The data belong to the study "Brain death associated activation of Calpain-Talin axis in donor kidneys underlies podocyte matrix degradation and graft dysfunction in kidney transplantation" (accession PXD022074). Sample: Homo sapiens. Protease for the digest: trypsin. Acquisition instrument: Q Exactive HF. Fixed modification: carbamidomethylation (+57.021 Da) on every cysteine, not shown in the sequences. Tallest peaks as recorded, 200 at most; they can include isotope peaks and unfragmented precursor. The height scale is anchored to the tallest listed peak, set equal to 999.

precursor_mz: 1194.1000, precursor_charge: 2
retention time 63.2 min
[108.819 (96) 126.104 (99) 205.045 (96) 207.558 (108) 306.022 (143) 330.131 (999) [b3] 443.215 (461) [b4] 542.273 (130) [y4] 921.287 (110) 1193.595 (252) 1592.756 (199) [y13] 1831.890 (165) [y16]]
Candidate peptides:
  [+42.0106]-TDALLPAAPQPLEKENDGYFR, probability 90%
PTMs: acetylation on the N-terminus; Monoisotopic mass: 2386.1805 Da; Precursor mass error: +2.1 ppm; Explained intensity: 68%; Cleavages seen: 5 of 20; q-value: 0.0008; Species: Homo sapiens